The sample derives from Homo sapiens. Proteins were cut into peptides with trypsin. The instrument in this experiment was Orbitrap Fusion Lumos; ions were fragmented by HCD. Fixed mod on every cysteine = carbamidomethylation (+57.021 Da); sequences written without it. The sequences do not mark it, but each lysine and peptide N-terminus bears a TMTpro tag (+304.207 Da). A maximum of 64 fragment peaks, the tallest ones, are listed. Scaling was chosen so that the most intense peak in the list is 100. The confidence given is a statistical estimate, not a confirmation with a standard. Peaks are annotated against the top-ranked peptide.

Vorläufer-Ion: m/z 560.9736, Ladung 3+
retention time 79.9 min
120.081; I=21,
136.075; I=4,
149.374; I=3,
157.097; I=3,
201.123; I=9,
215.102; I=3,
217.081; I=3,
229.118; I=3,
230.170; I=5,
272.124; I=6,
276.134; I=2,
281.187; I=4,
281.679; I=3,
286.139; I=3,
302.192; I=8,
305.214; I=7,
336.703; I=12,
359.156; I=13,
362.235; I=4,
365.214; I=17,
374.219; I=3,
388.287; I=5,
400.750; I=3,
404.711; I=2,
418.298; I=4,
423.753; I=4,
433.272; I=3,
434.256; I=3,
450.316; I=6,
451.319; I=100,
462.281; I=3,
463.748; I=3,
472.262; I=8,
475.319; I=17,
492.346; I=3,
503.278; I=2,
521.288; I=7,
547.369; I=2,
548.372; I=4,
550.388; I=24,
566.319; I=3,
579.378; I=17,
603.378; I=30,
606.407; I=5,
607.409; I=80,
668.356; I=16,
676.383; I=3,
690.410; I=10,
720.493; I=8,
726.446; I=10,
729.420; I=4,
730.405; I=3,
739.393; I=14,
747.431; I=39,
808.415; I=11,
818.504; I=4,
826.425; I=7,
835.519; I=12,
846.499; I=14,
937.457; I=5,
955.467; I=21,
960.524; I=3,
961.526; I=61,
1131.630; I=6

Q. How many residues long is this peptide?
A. Its length is 9 residues.

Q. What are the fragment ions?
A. 120.081 is Imm-F, 281.679 is y2-NH3++, 305.214 is tag ion, 434.256 is b1, 451.319 is y1, 503.278 is b2-H2O, 521.288 is b2, 579.378 is y2, 668.356 is b3, 726.446 is y3, 739.393 is b4, 808.415 is b5-H2O, 826.425 is b5, 937.457 is b6-H2O, 955.467 is b6

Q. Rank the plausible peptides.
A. ESFASEFQK, 99%
Likely also present: GLQSGVDIGVK [z=3] - 475.319 is b2, 550.388 is y2, 603.378 is b3, 607.409 is y3, 690.410 is b4, 720.493 is y4, 747.431 is b5, 835.519 is y5, 846.499 is b6, 961.526 is b7, 1131.630 is b9